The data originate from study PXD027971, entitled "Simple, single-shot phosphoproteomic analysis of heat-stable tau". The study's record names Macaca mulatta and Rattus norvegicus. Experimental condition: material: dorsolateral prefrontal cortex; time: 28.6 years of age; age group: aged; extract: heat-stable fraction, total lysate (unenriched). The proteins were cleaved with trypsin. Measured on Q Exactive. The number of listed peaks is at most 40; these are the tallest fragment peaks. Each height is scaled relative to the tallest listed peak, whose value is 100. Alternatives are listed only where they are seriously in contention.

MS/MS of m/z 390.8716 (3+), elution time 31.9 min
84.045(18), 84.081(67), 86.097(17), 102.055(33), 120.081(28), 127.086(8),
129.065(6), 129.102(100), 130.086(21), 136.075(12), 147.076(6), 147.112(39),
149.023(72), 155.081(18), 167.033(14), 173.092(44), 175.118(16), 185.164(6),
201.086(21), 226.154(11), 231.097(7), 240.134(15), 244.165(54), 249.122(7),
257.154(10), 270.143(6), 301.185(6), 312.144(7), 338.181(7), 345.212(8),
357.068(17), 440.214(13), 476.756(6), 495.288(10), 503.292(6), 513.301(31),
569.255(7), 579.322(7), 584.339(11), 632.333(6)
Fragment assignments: y(1)-18 (129.102) | immonium K-17 (84.081) | y(2) (244.165) | a(2) (173.092) | y(1) (147.112) | immonium E (102.055) | y(5) (513.301) | b(2) (201.086) | y(1)-17 (130.086) | immonium E-18 (84.045) | int. APA (240.134) | y(2)-18 (226.154) | y(6) (584.339) | y(5)^2+ (257.154) | y(5)-18 (495.288) | y(3) (345.212) | b(5)-18 (569.255) | int. PAT (270.143) | y(9)-18^2+ (476.756)
ID: AEEEKAPATPK
Confidence: near certain, 99%
Monoisotopic mass: 1169.5928 Da; Mass error: +0.1 ppm; Bonds covered: 6 of 10; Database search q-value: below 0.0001; Precursor neutral mass: 1169.593 Da; Residues whose order the peaks leave open: A1-E2, E3-K5, P7-A8